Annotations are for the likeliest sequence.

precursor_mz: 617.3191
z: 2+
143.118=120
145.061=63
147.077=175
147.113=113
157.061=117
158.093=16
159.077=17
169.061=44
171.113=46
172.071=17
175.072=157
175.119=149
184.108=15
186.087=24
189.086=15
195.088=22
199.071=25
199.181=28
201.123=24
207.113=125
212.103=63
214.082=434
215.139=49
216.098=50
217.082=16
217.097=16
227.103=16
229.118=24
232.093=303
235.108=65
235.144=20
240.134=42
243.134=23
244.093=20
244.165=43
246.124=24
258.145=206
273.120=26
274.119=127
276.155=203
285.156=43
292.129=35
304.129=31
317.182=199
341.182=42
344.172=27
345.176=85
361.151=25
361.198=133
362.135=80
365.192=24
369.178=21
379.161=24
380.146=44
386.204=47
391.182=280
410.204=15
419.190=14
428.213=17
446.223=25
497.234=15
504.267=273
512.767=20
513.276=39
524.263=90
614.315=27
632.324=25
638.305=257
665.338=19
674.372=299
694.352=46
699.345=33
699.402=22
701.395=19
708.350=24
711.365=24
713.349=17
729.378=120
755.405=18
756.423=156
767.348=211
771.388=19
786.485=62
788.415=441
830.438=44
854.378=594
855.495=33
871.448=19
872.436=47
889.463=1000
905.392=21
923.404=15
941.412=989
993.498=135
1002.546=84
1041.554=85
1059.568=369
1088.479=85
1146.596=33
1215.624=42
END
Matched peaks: y1 at 147.113, y2 at 276.155, y3 at 391.182, y4 at 504.267, y6 at 674.372, y7 at 788.415, y8 at 889.463, y9 at 1002.546, y10 at 1059.568, y11 at 1146.596, b2 at 175.072, b3 at 232.093, b4 at 345.176, b5 at 446.223, y2-H2O at 258.145, y7-NH3 at 771.388, y8-H2O at 871.448, y8-NH3 at 872.436, y10-H2O at 1041.554, b2-H2O at 157.061, b3-H2O at 214.082, b5-H2O at 428.213, b8-NH3 at 713.349, a2 at 147.077, a4 at 317.182, GL-CO internal at 143.118, SG internal at 145.061, GL internal at 171.113, NG internal at 172.071, LD-CO internal at 201.123, LT internal at 215.139, TN internal at 216.098, LD internal at 229.118, TNG internal at 273.120, NGI internal at 285.156, GLTN internal at 386.204
Candidate: SSGLTNGILDEK
Posterior probability: 99%
PTMs: none | Calculated mass: 1232.6248 Da | Precursor error: -1.0 ppm

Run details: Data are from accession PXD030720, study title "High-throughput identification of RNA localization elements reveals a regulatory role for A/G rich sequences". The sample originates from Mus musculus. Experimental condition: material: RNA pull-down eluate from differentiated neuronal cell lysate; extract: desthiobiotinylated RNA affinity purification. Proteins were subjected to digestion with trypsin. The experiment used Q Exactive HF as its mass spectrometer. Charge deconvolution was applied to those fragments whose charge was readable.